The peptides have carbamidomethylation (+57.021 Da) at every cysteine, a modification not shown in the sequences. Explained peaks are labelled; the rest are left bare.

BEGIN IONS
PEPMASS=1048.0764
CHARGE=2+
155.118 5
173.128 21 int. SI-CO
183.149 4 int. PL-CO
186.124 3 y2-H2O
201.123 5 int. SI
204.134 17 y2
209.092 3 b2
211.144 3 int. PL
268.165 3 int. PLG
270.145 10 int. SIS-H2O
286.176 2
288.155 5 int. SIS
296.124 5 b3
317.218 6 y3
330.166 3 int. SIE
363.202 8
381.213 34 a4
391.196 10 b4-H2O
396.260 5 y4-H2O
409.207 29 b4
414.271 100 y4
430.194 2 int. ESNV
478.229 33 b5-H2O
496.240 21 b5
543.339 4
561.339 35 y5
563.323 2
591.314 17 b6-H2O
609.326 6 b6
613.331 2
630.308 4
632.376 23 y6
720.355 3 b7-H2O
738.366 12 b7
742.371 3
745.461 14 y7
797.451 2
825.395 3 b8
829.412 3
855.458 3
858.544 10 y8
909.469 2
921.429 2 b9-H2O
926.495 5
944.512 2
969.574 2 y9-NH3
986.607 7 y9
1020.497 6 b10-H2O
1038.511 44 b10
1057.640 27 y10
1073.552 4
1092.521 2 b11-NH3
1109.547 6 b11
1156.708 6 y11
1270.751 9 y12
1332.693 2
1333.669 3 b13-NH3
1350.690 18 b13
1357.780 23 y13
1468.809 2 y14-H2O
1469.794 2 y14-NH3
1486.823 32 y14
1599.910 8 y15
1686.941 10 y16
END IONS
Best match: (-17.03)-QPSISIESNVAQLLAFPLGK
Confidence: 99%
Alternatives: none close
Modified residues: cyclisation to pyroglutamate on the N-terminus; Theoretical neutral mass: 2094.1361 Da; Error: +1.0 ppm; Intensity explained: 92%; Bonds covered: 17 of 19; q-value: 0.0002; From protein: OPT oligopeptide transporter (SMACR_03063, A0A8S8ZU29); Location: 182-201

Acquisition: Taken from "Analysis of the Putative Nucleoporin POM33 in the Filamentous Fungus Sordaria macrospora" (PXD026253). The sample material stems from Sordaria macrospora. The sample: material: mycelium; medium: biomalt maize medium (BMM), liquid; time: 3 days growth; extract: anti-TagRFP-T pulldown, in-gel tryptic digest. The proteins were cleaved with trypsin. For these measurements the instrument was Q Exactive HF. Peaks come from MaxQuant's processed lists, in which most multiply charged fragments are given as 1+.